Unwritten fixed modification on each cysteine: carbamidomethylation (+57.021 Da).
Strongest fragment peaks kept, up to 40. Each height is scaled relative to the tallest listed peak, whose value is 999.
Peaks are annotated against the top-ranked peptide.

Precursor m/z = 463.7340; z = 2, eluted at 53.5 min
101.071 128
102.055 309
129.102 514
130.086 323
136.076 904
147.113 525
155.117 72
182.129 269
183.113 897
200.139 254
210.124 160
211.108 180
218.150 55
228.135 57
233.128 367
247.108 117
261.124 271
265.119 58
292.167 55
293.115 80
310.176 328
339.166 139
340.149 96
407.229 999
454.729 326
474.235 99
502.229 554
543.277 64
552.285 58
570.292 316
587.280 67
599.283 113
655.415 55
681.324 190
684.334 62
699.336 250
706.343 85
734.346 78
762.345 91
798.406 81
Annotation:
147.113 → y1 +K
310.176 → y2 +Y
407.229 → y3 +P
570.292 → y4 +Y
699.336 → y5 +E
798.406 → y6 +V
228.135 → b2 +QV
129.102 → y1-H2O
130.086 → y1-NH3
292.167 → y2-H2O
552.285 → y4-H2O
681.324 → y5-H2O
210.124 → b2-H2O
211.108 → b2-NH3
339.166 → b3-H2O
340.149 → b3-NH3
502.229 → b4-H2O
599.283 → b5-H2O
762.345 → b6-H2O
101.071 → a1
200.139 → a2
454.729 → precursor-H2O++
233.128 → internal-YP-CO
261.124 → internal-YP
265.119 → internal-EY-CO
293.115 → internal-EY
102.055 → immonium E
136.076 → immonium Y
Candidate sequences:
1) QVEYPYK | 99%
Calculated monoisotopic mass: 925.4545 Da
Mass error: -1.2 ppm
Source protein: Mitochondrial genome maintenance protein MGM101 (MGM101, P32787)
Residues: 263-269
Measured neutral mass: 925.453 Da
Residues whose order the peaks leave open: none

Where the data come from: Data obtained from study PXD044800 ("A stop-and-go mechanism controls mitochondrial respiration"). Taxonomy: Saccharomyces cerevisiae. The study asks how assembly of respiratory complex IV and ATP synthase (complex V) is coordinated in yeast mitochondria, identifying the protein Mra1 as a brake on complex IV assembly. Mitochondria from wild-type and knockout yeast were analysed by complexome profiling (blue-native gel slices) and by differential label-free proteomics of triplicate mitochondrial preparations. Sample details: material: mitochondria. The protease used was trypsin. Acquisition instrument: Orbitrap Exploris 480.